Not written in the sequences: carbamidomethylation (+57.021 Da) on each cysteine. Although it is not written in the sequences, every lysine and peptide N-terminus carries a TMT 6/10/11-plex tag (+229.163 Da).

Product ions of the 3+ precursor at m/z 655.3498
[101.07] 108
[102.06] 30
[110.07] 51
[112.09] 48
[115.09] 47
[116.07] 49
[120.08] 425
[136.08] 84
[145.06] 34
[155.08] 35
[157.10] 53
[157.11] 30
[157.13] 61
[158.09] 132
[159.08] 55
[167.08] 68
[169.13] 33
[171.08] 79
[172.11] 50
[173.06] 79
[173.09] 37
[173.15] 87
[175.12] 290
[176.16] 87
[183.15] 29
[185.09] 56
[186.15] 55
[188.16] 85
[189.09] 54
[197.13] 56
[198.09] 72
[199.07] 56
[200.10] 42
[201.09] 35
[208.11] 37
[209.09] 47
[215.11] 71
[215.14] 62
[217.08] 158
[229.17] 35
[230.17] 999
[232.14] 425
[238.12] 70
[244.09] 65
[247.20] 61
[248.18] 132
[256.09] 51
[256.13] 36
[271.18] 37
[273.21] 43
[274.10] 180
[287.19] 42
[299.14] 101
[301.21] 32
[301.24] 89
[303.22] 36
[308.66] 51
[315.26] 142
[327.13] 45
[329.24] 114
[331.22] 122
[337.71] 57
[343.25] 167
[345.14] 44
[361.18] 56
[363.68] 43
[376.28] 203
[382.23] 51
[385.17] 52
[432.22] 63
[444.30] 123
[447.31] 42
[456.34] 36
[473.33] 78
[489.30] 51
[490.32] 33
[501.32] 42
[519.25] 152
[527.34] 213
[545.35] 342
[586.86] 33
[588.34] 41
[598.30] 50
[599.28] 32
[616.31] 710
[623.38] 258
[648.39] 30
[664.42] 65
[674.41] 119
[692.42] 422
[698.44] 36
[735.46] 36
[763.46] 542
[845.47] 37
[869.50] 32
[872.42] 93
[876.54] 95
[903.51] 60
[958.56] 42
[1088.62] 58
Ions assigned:
175.12 y1
232.14 y2
361.18 y3
432.22 y4
519.25 y5
616.31 y6
308.66 y6²⁺
872.42 y9
331.22 b1
444.30 b2
545.35 b3
692.42 b4
763.46 b5
876.54 b6
157.11 y1-H2O
158.09 y1-NH3
215.11 y2-NH3
598.30 y6-H2O
599.28 y6-NH3
363.68 y7-H2O²⁺
527.34 b3-H2O
674.41 b4-H2O
303.22 a1
664.42 a4
735.46 a5
145.06 DG-CO internal
157.10 PS-CO internal
159.08 SA internal
167.08 PS-H2O internal
172.11 AQ-CO internal
173.06 DG internal
173.09 AE-CO internal
185.09 PS internal
189.09 TD-CO internal
197.13 LT-H2O internal
199.07 TD-H2O internal
200.10 AQ internal
201.09 AE internal
215.14 LT internal
217.08 TD internal
238.12 PSA-H2O internal
244.09 DGA internal
256.09 TDG-H2O internal
256.13 PSA internal
274.10 TDG internal
345.14 TDGA internal
385.17 PSAE internal
101.07 Q immonium
102.06 E immonium
112.09 R-NH3 immonium
120.08 F immonium
230.17 cleaved tag
First choice: TLTFAITDGAQPSAEGR
Chance of being right: 99%
Molecular formula: C82[13C]4H139N22[15N]O29; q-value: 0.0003; Neutral mass: 1963.028 Da; Order taken from the database: T7-D8, G9-Q11

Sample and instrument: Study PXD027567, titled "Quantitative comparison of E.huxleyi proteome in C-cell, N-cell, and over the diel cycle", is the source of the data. The sample analysed here came from Emiliania huxleyi. Peptides were generated by digestion with trypsin. How were the spectra acquired? On Q Exactive HF, using HCD.